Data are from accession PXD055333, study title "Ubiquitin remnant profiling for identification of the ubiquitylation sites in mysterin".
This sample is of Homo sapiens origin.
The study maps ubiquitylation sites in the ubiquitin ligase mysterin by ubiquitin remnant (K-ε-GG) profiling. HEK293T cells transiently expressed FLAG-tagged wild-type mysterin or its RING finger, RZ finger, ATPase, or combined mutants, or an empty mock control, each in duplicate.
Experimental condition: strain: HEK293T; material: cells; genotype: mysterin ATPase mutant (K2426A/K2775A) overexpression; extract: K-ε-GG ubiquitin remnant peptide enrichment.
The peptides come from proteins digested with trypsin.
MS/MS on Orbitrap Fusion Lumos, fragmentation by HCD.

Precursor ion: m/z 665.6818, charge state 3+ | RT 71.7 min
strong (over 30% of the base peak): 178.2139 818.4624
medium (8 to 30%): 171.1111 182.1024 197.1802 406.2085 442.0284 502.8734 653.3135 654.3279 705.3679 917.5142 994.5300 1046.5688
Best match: AVAHC[Carbamidomethyl]PK[GG]AEVLWLMGAK, probability 90%
PTMs: carbamidomethylation on C5 and a diglycine remnant of ubiquitin on K7
Calculated monoisotopic mass: 1994.0230 Da
Error: +0.3 ppm
Intensity explained: 41%
Backbone bonds with an ion: 6 of 16
Protein's organism: Homo sapiens
Precursor neutral mass: 1994.024 Da
Stretches of unproven order: A1-V2, A3-A8, W12-L13, M14-K17
Interpreted peaks: {"171.1111": "b2", "406.2085": "y4", "705.3679": "y6", "818.4624": "y7", "917.5142": "y8", "1046.5688": "y9"}